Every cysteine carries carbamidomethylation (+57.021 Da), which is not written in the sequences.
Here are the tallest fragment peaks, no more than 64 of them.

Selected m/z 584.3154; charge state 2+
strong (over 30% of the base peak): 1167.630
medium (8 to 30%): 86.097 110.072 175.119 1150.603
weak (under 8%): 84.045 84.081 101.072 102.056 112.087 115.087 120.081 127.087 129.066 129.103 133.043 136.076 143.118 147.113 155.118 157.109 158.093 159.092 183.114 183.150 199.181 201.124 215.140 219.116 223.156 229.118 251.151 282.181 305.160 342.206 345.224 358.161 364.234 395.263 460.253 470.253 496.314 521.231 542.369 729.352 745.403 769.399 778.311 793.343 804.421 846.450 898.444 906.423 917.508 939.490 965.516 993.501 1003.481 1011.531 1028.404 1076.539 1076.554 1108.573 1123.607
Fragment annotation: 1167.630 = precursor, 86.097 = L/I immonium, 175.119 = y1, 120.081 = F immonium, 1011.531 = y9, 769.399 = y7, 112.087 = R-NH3 immonium, 158.093 = y1-NH3, 102.056 = E immonium, 846.450 = b8, 84.045 = E-H2O immonium, 157.109 = y1-H2O, 898.444 = y8, 745.403 = b7, 305.160 = y2-NH3
Candidate: RLEAAGFTFR (almost certain, 99%)
Molecular formula: C53H82N16O14
Theoretical neutral mass: 1166.6196 Da
Precursor error: -2.9 ppm
Explained intensity: 52%
Neutral mass: 1166.616 Da
Stretches of unproven order: A4-F7

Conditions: The sample analysed here came from Enterobacter cloacae. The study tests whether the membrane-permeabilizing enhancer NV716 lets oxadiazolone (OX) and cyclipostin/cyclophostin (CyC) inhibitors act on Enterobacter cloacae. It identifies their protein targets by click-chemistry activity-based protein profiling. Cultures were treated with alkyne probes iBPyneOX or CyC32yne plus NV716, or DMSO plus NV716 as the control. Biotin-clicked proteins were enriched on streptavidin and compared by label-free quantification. Proteins were digested with trypsin. What were the spectra measured on? Q Exactive Plus. Peaks come from MaxQuant's processed lists, in which most multiply charged fragments are given as 1+.